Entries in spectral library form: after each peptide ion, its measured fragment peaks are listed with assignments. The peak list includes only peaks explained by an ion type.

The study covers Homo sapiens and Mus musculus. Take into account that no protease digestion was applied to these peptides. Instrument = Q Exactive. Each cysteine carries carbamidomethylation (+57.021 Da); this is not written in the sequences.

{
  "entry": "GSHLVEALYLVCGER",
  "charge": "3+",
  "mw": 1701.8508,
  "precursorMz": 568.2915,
  "peaks": [[102.055, 10, "immonium E"], [110.071, 16, "immonium H"], [133.043, 12, "immonium C(cam)"], [136.075, 100, "immonium Y"], [158.092, 5, "y1-NH3"], [175.118, 16, "y1"], [185.164, 8, "int(LV-CO)"], [213.159, 5, "int(LV)"], [249.158, 15, "int(LY-CO)"], [251.149, 5, "int(HL)"], [261.109, 5, "y4²⁺"], [277.153, 5, "int(LY)"], [282.119, 10, "b3"], [310.643, 5, "y5²⁺"], [361.182, 22, "y3"], [395.203, 11, "b4"], [494.270, 10, "b5"], [504.184, 9, "y4-NH3"], [521.211, 88, "y4"], [620.279, 100, "y5"], [623.309, 11, "b6"], [666.351, 8, "a7"], [694.347, 49, "b7"], [733.361, 65, "y6"], [779.437, 6, "a8"], [807.432, 67, "b8"], [896.431, 34, "y7"], [970.492, 42, "b9"], [1083.569, 12, "b10"]]
}
Certainty: very high, 99%